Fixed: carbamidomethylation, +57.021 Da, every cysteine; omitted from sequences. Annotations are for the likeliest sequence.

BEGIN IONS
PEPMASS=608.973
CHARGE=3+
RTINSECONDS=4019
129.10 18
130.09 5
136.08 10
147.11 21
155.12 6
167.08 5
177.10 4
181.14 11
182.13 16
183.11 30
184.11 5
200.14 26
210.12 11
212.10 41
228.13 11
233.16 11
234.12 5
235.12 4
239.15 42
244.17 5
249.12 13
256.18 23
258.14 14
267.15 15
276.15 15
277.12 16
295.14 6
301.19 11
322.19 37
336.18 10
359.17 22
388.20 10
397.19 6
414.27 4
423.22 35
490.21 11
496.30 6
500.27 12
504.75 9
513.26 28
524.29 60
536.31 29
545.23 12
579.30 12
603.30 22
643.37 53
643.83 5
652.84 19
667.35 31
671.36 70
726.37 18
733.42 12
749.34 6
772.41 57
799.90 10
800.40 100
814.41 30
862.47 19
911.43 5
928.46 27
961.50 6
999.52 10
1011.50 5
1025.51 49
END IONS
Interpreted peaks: 147.11 y1 | 276.15 y2 | 423.22 y3 | 536.31 y4 | 667.35 y5 | 814.41 y6 | 928.46 y7 | 1025.51 y8 | 513.26 y8++ | 256.18 b2 | 524.29 b6 | 671.36 b7 | 336.18 b7++ | 800.40 b8 | 1011.50 b10 | 129.10 y1-H2O | 130.09 y1-NH3 | 258.14 y2-H2O | 911.43 y7-NH3 | 504.75 y8-NH3++ | 239.15 b2-NH3 | 496.30 a6 | 643.37 a7 | 772.41 a8 | 603.30 p-NH3+++ | 184.11 int(PN-CO) | 212.10 int(PN) | 249.12 int(FE-CO) | 277.12 int(FE) | 359.17 int(PNF) | 490.21 int(PNFM) | 545.23 int(PGGGFE)
Shortlist:
- VRPGGGFEPNFMLFEK, near certain
PTMs: none
Order not fixed by the main ion series: V1-R2, P3-G6
Probably co-isolated: QVFFFGTHETAFLGPK (3+), giving 228.13 b2 | 244.17 y2 | 301.19 y3 | 414.27 y4 | 733.42 y7 | 862.47 y8 | 999.52 y9

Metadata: Sample origin: Homo sapiens. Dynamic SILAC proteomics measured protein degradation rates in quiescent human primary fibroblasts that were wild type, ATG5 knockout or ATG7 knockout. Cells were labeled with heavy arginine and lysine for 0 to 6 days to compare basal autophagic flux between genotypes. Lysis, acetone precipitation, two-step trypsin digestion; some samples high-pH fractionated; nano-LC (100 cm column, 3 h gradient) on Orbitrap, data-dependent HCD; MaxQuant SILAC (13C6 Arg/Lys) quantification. Sample details: strain: HCA2-hTert; material: primary fibroblasts; genotype: ATG7 knockout; treatment: heavy SILAC labeling (13C6 Arg, 13C6 Lys); time: 2 days of labeling; medium: SILAC MEM with 15% dialyzed FBS; setting: confluent quiescent culture. Acquired with HCD fragmentation.